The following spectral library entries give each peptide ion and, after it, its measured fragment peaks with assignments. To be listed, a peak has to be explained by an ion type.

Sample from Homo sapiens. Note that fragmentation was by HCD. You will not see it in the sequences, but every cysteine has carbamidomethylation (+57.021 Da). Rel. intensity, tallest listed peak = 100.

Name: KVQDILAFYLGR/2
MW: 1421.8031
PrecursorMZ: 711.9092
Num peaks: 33
120.0811 14 F immonium
129.1120 4 R immonium
136.0756 7 Y immonium
158.0925 4 y1-NH3
175.1192 9 y1
210.1598 9 b2-H2O
211.1443 5 b2-NH3
228.1352 8 internal-VQ
228.1713 15 b2
232.1408 5 y2
244.0925 9 internal-QD
332.1962 5 internal-LAF
338.2181 16 b3-H2O
339.2051 5 b3-NH3
343.1624 19 internal-VQD
345.2256 8 y3
356.2278 15 b3
357.1766 25 internal-QDI
453.2439 18 b4-H2O
454.2299 8 b4-NH3
471.2576 22 b4
508.2879 35 y4
584.3438 6 b5
589.8193 8 y10-NH3^2+
655.3557 58 y5
726.3928 90 y6
839.4756 100 y7
952.5623 75 y8
1067.5917 71 y9
1177.6432 7 y10-H2O
1178.6305 30 y10-NH3
1195.6466 91 y10
1294.7080 50 y11
Estimated probability: 0.99

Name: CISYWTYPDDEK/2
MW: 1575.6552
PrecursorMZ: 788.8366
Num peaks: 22
102.0554 3 E immonium
129.1024 6 y1-H2O
130.0871 3 y1-NH3
133.0433 15 a1
136.0760 16 Y immonium
147.1132 12 y1
159.0922 14 W immonium
201.1240 7 internal-IS
246.1277 100 a2
258.1458 4 y2-H2O
274.1230 37 b2
276.1574 5 y2
328.1147 6 internal-PDD
343.1441 21 b3-H2O
361.1540 18 b3
391.1829 4 y3
506.2115 6 y4
603.2654 51 y5
766.3265 12 y6
867.3757 21 y7
1053.4585 25 y8
1303.5532 27 y10
Estimated probability: 0.99

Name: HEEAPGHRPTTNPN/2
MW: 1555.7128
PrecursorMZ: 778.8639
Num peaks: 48
110.0710 65 H immonium
213.0870 6 y2-NH3
230.1132 50 y2
239.1136 45 a2
249.0979 23 b2-H2O
259.0924 5 internal-EE
267.1085 100 b2
312.1181 3 internal-EEA-H2O
327.1287 3 y3-NH3
330.1289 5 internal-EEA
344.1567 4 y3
378.1403 52 b3-H2O
396.1507 52 b3
414.1978 5 internal-PTTN
439.1925 11 a4
448.2402 6 internal-PGHR
449.1771 5 b4-H2O
467.1879 44 b4
537.2580 5 y10-NH3^2+
545.7737 4 y10^2+
621.2646 3 b6
643.3038 7 y6
664.3096 20 b12^2+
710.3330 4 y13^2+
712.8356 4 b13^2+
713.3398 5 b13^2+ M+1
758.3188 5 b7
769.8570 5 parent-H2O^2+
770.3509 19 parent-NH3^2+
782.3759 4 y7-NH3
799.4056 8 y7
914.4205 7 b8
936.4594 6 y8
993.4840 7 y9
1073.5105 33 y10-NH3
1090.5372 96 y10
1144.5490 13 y11-NH3
1161.5754 32 y11
1195.5610 3 b11-H2O
1272.6063 5 y12-H2O
1273.5931 23 y12-NH3
1290.6166 47 y12
1299.6135 7 a12
1310.5922 4 b12-NH3
1327.6127 16 b12
1401.6499 4 y13-H2O
1402.6349 11 y13-NH3
1419.6592 25 y13
Estimated probability: 0.99

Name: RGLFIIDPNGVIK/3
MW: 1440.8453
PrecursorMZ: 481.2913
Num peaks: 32
120.0812 21 F immonium
129.1027 15 y1-H2O
130.0868 10 y1-NH3
147.1132 17 y1
197.1028 2 b2-NH3
199.1799 5 internal-II-CO
201.1240 12 internal-ID-CO
212.1039 9 internal-PN
227.1758 2 internal-II
229.1189 18 internal-ID
260.1978 12 y2
269.1250 12 internal-PNG
271.1396 2 internal-NGV
299.2180 5 a3
327.2146 11 b3
342.2039 2 internal-IID
359.2678 2 y3
368.1938 20 internal-PNGV
384.1512 6 internal-DPNG
416.2870 7 y4
446.2892 25 a4
474.2834 94 b4
530.3323 8 y5
559.3730 55 a5
587.3676 100 b5
610.3604 6 y6-NH3
627.3833 78 y6
672.4548 7 a6
700.4520 7 b6
742.4072 24 y7
815.4740 10 b7
855.4987 11 y8
Estimated probability: 0.99

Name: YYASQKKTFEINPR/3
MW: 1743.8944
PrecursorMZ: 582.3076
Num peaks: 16
101.0712 14 Q immonium
102.0552 8 E immonium
120.0811 5 F immonium
136.0758 100 Y immonium
175.1192 8 y1
272.1725 5 y2
299.1398 35 a2
327.1317 5 b2
499.2959 4 y4
674.3708 19 y11^2+
700.8824 4 y12-H2O^2+
709.8898 27 y12^2+
775.4081 8 y6
791.4177 8 y13^2+
876.4469 23 y7
1004.5419 8 y8
Estimated probability: 0.99